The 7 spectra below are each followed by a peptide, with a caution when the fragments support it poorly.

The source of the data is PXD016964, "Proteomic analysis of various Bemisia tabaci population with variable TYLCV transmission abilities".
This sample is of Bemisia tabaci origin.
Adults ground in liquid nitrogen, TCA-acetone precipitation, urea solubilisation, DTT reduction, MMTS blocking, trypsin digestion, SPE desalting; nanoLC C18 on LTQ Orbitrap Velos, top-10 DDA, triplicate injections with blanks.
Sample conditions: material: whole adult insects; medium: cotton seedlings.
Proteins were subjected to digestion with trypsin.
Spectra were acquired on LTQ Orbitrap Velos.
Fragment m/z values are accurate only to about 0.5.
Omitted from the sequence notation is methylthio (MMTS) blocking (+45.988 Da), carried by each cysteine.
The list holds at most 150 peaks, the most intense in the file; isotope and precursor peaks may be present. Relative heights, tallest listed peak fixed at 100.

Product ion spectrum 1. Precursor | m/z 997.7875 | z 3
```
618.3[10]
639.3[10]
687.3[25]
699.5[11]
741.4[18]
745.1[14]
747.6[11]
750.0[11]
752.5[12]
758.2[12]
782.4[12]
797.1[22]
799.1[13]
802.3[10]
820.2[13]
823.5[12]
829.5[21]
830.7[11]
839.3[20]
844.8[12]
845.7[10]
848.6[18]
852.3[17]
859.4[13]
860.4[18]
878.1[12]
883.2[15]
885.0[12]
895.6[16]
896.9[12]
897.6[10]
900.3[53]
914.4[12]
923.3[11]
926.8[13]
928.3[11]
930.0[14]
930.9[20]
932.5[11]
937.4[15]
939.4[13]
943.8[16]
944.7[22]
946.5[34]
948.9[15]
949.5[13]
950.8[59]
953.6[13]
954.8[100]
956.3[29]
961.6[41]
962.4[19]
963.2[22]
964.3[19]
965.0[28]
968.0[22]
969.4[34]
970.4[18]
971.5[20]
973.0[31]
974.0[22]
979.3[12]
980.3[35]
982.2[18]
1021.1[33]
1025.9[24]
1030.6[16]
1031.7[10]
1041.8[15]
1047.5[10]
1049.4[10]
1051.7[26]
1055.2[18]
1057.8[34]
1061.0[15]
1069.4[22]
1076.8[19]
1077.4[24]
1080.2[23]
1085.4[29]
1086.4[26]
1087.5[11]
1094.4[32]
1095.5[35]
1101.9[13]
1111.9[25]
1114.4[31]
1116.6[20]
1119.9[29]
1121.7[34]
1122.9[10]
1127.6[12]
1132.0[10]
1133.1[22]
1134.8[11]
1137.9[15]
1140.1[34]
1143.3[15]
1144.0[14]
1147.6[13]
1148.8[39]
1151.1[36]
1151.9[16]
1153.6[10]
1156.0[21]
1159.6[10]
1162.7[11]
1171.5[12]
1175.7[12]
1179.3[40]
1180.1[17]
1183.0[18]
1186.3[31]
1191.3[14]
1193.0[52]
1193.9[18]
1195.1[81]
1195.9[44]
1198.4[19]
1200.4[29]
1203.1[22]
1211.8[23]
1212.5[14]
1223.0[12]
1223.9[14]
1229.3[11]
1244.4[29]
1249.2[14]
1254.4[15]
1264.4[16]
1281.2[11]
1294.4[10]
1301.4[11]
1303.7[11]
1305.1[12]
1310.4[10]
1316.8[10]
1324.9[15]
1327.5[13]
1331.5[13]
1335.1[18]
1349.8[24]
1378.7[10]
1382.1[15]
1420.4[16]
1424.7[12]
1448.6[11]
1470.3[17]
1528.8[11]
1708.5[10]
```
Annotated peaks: nothing assigned
Candidates, best first: not identified

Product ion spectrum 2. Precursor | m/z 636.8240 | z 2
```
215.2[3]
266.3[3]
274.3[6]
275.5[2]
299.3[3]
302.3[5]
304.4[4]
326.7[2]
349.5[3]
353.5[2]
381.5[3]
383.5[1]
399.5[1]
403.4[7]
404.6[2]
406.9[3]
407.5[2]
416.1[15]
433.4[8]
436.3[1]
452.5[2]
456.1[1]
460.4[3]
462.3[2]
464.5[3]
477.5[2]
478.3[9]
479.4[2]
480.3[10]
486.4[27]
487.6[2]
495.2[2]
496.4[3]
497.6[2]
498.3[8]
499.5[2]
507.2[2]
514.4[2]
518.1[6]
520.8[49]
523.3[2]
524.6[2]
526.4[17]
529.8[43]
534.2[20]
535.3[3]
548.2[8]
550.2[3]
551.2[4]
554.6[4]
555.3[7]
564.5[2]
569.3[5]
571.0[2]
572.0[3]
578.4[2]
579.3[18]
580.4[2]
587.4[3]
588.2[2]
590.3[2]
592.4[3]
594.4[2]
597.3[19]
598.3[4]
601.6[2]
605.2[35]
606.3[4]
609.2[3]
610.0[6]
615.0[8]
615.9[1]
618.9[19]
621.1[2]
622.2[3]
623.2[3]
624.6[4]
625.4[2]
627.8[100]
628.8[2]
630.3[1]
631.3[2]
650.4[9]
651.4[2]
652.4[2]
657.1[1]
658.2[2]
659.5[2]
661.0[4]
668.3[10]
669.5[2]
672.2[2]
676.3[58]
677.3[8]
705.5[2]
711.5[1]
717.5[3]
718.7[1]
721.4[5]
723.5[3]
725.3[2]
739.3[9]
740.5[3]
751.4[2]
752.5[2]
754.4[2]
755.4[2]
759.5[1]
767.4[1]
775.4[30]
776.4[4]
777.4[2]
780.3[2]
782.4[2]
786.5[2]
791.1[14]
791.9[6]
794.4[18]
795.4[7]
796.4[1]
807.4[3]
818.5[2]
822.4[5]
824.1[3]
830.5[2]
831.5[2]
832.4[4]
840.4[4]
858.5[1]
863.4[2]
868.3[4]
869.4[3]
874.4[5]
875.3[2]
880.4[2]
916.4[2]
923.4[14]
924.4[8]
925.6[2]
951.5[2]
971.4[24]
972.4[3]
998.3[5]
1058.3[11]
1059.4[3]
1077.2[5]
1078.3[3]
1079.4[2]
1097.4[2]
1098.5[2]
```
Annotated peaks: nothing assigned
Candidates, best first: unidentified

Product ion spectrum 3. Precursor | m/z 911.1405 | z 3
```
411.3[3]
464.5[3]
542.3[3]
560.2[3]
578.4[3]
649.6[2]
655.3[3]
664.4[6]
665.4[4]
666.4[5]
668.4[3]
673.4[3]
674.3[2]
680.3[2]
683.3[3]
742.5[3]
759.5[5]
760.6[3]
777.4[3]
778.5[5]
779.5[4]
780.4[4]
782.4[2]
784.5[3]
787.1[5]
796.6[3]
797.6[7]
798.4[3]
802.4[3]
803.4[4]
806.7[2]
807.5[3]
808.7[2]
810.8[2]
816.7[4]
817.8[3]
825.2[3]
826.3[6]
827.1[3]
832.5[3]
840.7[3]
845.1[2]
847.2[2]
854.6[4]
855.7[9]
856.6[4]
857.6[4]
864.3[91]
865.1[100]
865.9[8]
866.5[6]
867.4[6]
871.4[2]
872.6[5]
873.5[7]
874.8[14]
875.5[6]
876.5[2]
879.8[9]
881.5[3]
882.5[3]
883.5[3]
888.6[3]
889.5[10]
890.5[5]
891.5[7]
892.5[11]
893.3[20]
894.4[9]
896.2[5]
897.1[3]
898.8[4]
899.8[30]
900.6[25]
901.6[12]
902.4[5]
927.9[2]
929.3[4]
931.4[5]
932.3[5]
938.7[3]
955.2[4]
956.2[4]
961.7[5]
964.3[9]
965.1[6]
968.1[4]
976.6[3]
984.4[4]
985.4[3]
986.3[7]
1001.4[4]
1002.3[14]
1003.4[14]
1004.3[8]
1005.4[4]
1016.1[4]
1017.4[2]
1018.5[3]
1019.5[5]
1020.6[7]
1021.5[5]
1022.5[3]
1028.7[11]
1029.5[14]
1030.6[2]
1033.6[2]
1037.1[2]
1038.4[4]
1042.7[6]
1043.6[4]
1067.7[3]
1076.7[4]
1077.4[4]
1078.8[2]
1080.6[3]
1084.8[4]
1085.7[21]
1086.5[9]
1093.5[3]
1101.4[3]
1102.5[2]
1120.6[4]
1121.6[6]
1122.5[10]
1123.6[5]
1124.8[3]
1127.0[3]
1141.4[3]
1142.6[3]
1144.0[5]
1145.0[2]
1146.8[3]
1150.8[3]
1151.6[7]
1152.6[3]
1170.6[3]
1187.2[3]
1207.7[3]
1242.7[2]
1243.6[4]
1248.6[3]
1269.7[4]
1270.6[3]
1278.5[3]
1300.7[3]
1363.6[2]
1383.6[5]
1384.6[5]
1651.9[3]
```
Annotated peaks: nothing assigned
Candidates, best first: not identified

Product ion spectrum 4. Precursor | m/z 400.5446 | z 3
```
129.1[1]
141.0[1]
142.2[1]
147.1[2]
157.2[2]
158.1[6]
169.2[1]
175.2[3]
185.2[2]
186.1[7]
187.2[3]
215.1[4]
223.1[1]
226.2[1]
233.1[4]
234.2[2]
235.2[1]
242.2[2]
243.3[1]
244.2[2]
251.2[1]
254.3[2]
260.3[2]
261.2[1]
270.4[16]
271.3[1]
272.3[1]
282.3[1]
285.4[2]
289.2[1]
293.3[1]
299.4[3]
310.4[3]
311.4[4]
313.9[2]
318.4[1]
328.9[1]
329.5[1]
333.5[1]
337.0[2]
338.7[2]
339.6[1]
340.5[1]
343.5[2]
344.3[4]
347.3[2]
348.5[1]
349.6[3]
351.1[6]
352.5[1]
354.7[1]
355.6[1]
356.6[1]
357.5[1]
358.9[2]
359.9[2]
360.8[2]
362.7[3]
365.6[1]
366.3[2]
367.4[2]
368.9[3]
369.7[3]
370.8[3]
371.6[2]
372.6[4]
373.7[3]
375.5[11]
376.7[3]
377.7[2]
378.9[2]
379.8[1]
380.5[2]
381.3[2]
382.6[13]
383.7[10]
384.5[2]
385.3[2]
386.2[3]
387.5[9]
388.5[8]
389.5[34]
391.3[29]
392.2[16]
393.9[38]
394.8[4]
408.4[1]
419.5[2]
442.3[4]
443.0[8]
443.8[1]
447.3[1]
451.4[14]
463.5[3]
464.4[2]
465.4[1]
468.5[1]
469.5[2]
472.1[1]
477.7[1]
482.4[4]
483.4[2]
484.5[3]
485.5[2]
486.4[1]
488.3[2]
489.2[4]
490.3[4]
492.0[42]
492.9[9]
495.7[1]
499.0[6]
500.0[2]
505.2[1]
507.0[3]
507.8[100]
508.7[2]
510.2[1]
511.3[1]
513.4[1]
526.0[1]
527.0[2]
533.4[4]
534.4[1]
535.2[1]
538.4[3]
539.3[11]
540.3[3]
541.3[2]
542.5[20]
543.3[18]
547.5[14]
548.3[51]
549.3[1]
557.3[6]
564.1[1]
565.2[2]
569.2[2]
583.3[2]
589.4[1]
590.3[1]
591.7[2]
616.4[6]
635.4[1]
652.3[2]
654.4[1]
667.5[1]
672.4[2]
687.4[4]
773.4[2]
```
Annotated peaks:
  507.8 y9++
  451.4 y8++
  387.5 y7++
  186.1 b2
  158.1 a2
  482.4 y4
  569.2 y5
  773.4 y7
  385.3 y3
  483.4 y4 isotope
Candidates, best first:
* NALQGFSPTHK | good, 95%
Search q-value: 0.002

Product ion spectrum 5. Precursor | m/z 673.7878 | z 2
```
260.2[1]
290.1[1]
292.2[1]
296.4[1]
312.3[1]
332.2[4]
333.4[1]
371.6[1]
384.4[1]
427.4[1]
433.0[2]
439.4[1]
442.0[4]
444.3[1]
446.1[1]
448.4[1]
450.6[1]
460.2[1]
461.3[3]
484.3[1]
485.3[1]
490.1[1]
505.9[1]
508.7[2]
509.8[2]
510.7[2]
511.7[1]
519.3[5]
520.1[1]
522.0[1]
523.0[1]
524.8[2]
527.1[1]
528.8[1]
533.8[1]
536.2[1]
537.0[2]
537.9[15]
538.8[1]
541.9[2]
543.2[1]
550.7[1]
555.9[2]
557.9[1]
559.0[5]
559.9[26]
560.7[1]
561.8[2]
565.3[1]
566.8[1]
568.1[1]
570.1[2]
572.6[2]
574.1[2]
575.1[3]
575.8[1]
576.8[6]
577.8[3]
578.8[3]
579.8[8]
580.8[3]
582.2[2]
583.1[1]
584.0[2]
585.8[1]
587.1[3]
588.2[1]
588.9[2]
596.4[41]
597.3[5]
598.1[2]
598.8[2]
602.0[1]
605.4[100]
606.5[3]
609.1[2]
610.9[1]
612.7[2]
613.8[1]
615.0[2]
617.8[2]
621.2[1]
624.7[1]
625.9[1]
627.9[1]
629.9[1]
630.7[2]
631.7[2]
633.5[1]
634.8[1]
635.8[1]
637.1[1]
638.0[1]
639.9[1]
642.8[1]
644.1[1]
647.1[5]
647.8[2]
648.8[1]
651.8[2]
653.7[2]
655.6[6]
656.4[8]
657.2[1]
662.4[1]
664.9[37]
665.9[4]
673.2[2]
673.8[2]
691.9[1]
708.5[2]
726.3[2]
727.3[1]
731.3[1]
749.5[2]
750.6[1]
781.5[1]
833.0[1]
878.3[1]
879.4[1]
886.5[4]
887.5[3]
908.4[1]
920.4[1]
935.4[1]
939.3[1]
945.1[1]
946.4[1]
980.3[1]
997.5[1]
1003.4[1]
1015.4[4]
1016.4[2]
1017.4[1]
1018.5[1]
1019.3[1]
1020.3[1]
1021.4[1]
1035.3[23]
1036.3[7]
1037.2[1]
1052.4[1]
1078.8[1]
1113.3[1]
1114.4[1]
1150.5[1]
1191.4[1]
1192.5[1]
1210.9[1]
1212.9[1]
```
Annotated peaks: nothing assigned
Candidates, best first: no peptide assigned

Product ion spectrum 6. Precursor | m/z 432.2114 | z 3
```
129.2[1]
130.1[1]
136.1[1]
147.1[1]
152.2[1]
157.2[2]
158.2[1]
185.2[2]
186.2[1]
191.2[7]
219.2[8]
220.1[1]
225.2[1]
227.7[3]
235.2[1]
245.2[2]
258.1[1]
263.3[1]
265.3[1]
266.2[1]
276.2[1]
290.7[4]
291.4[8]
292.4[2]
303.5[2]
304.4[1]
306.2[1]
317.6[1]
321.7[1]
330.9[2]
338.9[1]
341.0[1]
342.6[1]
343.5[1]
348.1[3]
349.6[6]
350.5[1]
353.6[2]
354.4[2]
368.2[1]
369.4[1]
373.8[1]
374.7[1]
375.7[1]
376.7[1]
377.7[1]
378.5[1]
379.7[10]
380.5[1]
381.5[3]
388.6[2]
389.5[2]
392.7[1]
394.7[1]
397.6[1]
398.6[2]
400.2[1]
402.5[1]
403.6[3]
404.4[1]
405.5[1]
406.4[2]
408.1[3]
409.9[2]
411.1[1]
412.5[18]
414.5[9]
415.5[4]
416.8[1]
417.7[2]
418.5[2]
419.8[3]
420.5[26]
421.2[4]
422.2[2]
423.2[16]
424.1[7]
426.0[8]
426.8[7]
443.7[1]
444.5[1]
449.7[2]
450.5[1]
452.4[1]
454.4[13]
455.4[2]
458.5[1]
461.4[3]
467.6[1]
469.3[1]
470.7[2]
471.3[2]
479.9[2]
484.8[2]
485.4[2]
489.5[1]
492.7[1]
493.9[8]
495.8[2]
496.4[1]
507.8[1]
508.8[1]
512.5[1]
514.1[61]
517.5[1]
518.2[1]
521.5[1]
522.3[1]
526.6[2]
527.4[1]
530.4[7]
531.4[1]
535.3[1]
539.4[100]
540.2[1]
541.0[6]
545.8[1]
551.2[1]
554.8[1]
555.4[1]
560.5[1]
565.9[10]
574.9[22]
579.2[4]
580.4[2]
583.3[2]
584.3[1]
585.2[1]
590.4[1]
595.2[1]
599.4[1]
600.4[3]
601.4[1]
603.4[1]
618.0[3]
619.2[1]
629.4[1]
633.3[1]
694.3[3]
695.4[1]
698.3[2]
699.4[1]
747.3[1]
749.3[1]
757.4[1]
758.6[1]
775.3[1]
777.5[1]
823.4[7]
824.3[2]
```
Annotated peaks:
  574.9 b10++
  412.5 b7-H2O++
  454.4 y4
  565.9 b10-H2O++
  414.5 y7++
  291.4 y3
  354.4 b3-NH3
  455.4 y4 isotope
Candidates, best first:
* ELKPEDEYGSK | good, 85%
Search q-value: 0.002

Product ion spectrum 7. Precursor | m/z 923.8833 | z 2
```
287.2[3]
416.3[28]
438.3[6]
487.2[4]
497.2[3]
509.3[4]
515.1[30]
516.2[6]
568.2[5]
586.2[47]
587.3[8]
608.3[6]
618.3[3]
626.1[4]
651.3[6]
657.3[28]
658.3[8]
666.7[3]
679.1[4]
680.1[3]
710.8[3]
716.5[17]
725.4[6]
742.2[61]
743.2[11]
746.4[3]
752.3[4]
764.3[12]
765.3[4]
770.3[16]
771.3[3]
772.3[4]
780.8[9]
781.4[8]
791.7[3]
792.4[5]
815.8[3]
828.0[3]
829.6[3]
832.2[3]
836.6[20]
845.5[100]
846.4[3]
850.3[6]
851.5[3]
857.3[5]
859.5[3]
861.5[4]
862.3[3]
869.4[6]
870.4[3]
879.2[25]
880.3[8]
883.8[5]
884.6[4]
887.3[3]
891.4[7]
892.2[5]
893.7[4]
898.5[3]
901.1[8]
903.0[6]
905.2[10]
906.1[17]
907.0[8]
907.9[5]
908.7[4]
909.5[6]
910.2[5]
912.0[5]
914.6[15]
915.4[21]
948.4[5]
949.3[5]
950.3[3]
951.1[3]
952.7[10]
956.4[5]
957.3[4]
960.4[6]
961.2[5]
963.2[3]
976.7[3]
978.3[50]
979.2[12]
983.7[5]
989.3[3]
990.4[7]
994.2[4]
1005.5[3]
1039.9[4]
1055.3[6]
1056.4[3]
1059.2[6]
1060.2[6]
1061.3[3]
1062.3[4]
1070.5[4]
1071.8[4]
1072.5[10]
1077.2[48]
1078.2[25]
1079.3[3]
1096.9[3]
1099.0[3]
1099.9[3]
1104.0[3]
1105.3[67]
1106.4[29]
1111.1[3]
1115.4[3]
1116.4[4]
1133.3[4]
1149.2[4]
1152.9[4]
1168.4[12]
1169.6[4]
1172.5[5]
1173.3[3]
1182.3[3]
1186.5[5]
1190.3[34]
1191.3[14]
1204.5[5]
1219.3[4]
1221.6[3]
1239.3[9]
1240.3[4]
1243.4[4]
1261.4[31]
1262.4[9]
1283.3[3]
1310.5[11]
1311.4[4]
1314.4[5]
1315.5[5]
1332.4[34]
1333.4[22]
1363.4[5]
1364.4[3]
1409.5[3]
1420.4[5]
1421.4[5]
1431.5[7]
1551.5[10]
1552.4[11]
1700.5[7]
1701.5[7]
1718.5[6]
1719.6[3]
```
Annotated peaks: nothing assigned
Candidates, best first: unidentified